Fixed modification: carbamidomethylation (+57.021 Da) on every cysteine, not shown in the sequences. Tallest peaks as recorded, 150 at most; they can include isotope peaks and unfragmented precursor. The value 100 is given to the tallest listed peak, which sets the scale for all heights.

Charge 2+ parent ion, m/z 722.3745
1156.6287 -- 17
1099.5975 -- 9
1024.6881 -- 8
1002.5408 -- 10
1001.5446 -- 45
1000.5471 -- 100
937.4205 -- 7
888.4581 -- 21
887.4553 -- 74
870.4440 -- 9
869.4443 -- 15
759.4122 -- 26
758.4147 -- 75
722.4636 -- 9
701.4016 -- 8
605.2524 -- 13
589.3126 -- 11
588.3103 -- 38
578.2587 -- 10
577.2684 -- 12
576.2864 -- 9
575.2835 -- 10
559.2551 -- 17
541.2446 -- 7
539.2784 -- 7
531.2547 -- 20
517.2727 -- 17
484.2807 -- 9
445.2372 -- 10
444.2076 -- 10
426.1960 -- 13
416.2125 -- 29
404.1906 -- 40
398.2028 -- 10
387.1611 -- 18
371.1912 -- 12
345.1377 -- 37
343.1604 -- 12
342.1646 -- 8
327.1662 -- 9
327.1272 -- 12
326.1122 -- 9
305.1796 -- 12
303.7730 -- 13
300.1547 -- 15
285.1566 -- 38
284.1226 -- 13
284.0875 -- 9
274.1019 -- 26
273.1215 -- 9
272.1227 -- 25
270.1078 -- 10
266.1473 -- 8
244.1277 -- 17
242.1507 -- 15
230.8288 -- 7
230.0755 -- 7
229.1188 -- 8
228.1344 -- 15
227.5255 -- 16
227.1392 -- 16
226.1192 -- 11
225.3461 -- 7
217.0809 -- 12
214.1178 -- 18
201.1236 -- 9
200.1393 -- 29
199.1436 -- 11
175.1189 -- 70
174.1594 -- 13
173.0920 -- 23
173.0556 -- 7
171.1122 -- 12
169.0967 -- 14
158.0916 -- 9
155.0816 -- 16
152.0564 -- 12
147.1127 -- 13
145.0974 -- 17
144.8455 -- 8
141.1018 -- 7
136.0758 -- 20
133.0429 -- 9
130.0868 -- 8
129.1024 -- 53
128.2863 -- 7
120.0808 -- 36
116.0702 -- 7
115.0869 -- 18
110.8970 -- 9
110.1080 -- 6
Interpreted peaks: 145.0974 -> a2, 155.0816 -> b2-H2O, 158.0916 -> y1-NH3, 171.1122 -> internal-GI, 173.0556 -> internal-DG, 173.0920 -> b2, 175.1189 -> y1, 217.0809 -> internal-TD, 228.1344 -> internal-IGG, 230.0755 -> internal-GGD, 242.1507 -> internal-GIA, 270.1078 -> b3-H2O, 272.1227 -> internal-DGV, 273.1215 -> y2-NH3, 274.1019 -> internal-TDG, 300.1547 -> internal-IEG, 327.1272 -> b4-H2O, 343.1604 -> internal-IGGD, 345.1377 -> b4, 371.1912 -> y8-NH3++, 387.1611 -> y4-NH3, 404.1906 -> y4, 416.2125 -> a5, 426.1960 -> b5-H2O, 444.2076 -> b5, 517.2727 -> y5, 539.2784 -> b6-H2O, 588.3103 -> y6, 589.3126 -> y6 isotope, 701.4016 -> y7, 758.4147 -> y8, 759.4122 -> y8 isotope, 869.4443 -> y9-H2O, 870.4440 -> y9-H2O isotope, 887.4553 -> y9, 888.4581 -> y9 isotope, 1000.5471 -> y10, 1001.5446 -> y10 isotope, 1002.5408 -> y10 2nd isotope, 1099.5975 -> y11, 1156.6287 -> y12
Shortlist:
1) ATDGVIEGIAIGGDR, probability 0.99
Modifications: none
Elemental formula: C60H102N18O23
Monoisotopic mass: 1442.7365 Da
Precursor mass error: -1.4 ppm
Explained intensity: 59%
Observed mass: 1442.734 Da
Stretches of unproven order: A1-T2, G12-D14

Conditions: Sample organism: Drosophila melanogaster. Proteolysis was carried out with trypsin. Peptides were fragmented with HCD and the spectra were recorded on Q Exactive.